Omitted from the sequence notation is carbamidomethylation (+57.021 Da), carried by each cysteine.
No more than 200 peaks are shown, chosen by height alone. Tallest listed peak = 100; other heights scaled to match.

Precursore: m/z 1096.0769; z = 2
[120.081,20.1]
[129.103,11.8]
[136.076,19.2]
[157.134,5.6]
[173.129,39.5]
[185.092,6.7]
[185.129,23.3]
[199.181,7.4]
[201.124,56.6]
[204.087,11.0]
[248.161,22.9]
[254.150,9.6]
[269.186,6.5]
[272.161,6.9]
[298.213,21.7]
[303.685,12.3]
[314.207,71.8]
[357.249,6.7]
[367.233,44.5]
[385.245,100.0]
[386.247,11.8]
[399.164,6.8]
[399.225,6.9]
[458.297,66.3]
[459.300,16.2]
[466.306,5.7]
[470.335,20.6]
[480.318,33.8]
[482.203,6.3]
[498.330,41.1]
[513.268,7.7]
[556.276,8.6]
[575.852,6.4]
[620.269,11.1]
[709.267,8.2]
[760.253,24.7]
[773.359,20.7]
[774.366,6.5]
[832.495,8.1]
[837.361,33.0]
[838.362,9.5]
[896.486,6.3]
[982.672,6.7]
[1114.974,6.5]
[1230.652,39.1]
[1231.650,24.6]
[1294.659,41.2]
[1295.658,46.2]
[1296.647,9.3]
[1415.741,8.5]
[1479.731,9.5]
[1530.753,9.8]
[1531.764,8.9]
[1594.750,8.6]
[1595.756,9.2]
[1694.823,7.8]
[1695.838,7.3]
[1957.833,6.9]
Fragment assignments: 248.161 [y2 +TK]; 458.297 [y4 +PL]; 896.486 [y7 +M[Oxidation]YK]; 1294.659 [y10 +PWD]; 1479.731 [y12 +GQ]; 1594.750 [y13 +D]; 201.124 [b2 +SI]; 314.207 [b3 +L]; 385.245 [b4 +A]; 498.330 [b5 +L]; 1295.658 [b12]; 129.103 [y1-H2O]; 832.495 [y7-CH4SO]; 1230.652 [y10-CH4SO]; 1415.741 [y12-CH4SO]; 1530.753 [y13-CH4SO]; 367.233 [b4-H2O]; 480.318 [b5-H2O]; 173.129 [a2]; 357.249 [a4]; 470.335 [a5]; 157.134 [int(LA-CO)]; 185.129 [int(LA)]; 298.213 [int(ILA)]; 399.164 [int(PWD)]; 399.225 [int(ALVD)]; 709.267 [int(PWDM[Oxidation]Y)]; 837.361 [int(PWDM[Oxidation]YK)]; 136.076 [immonium Y]; 386.247 [b4 isotope]; 459.300 [y4 isotope]; 838.362 [int(PWDM[Oxidation]YK) isotope]; 1231.650 [y10-CH4SO isotope]; 1531.764 [y13-CH4SO isotope]; 1595.756 [y13 isotope]
Likeliest peptide: SILALVDGQPWDM[Oxidation]YKPLTK
Assignment confidence: 99%
Competing matches: none close
Calculated mass: 2190.1395 Da | Mass error: -0.1 ppm | Intensity explained: 80% | Backbone bonds with an ion: 10 of 18 | Organism: Homo sapiens | Measured neutral mass: 2190.139 Da

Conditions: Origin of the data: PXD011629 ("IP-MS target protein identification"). Antibody cross-linked to CNBr-activated Sepharose 4B, pull-down from membrane or nuclear extracts; target band excised from Coomassie-stained SDS-PAGE, in-gel digested; LC-MS/MS on Q Exactive or LTQ Orbitrap Velos. The sample: material: SDS-PAGE gel band of immunoprecipitate; treatment: immunoprecipitation with monoclonal antibody; extract: antibody pull-down, in-gel digest. The proteins had been digested by trypsin. Method used for fragmentation: HCD.